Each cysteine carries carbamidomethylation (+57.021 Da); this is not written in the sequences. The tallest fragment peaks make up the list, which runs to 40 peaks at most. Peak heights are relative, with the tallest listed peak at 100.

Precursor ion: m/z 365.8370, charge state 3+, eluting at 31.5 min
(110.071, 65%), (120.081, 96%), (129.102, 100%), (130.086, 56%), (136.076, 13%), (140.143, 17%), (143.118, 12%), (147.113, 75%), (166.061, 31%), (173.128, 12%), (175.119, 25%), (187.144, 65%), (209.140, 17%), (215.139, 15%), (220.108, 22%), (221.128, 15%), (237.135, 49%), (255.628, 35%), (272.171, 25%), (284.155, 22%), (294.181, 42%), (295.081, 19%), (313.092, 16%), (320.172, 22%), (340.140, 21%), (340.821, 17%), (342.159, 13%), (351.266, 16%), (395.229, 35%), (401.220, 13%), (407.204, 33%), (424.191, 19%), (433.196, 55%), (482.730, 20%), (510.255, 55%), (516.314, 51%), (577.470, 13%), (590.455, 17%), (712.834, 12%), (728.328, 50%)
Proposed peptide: MVHSMDTFK (0.99)
Modified residues: none; Chemical formula: C47H74N12O14S2; Calculated monoisotopic mass: 1094.4889 Da; Error: +0.3 ppm; Bond coverage: 7 of 8; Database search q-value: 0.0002; Protein: Acetyl CoA carboxylase (A0A0F7SL53); Organism: Phaffia rhodozyma; Observed mass: 1094.489 Da; Order not shown by the fragments: S4-M5
What each peak is:
110.071 Imm-H
120.081 Imm-F
129.102 y1-H2O
130.086 y1-NH3
147.113 y1
209.140 int VH-CO
237.135 int VH
255.628 y4(2+)
294.181 y2
395.229 y3
424.191 y7-H2O(2+)
433.196 y7(2+)
482.730 y8(2+)
510.255 y4
728.328 y6

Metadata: The sample originates from Phaffia rhodozyma. Experimental condition: strain: CBS 6938; material: cells; time: 12 h culture; extract: K-ε-GG ubiquitin remnant peptide enrichment. The digesting enzyme was trypsin. The spectra come from Q Exactive HF-X, and fragmentation was by HCD.